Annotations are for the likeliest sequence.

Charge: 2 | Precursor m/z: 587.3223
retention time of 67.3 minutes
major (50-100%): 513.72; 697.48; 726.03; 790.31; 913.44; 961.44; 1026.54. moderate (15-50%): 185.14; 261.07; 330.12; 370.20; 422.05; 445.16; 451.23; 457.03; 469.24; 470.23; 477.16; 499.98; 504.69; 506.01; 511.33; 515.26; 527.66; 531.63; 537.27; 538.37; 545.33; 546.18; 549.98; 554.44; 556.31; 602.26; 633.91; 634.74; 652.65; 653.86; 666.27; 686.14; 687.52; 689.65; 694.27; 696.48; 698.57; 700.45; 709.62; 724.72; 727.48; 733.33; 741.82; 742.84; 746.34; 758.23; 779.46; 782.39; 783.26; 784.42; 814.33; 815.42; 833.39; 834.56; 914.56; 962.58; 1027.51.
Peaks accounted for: a2 at 185.14 | y2 at 261.07 | b4-H2O at 451.23 | b4 at 469.24 | y4 at 477.16 | b9 2+ at 513.72 | b6 at 697.48 | b6 isotope at 698.57 | y7 at 833.39 | y7 isotope at 834.56 | b8 at 913.44 | b8 isotope at 914.56 | y8 at 961.44 | y8 isotope at 962.58 | b9 at 1026.54 | b9 isotope at 1027.51
Best hit: VIKQLDSELE 0.99
Elemental formula: C51H88N12O19
Species: Schizosaccharomyces pombe
Measured neutral mass: 1172.630 Da

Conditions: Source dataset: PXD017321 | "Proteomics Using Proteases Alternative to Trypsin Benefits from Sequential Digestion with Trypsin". Species of origin: Schizosaccharomyces pombe OY26. Experimental condition: strain: oy26; material: whole cell lysate; extract: in-gel digest with GluC. The digesting enzyme was Glu-C. The mass spectrometer used was LTQ Orbitrap Elite, with CID as the fragmentation method. The fragment scans are low resolution (about ±0.5 m/z).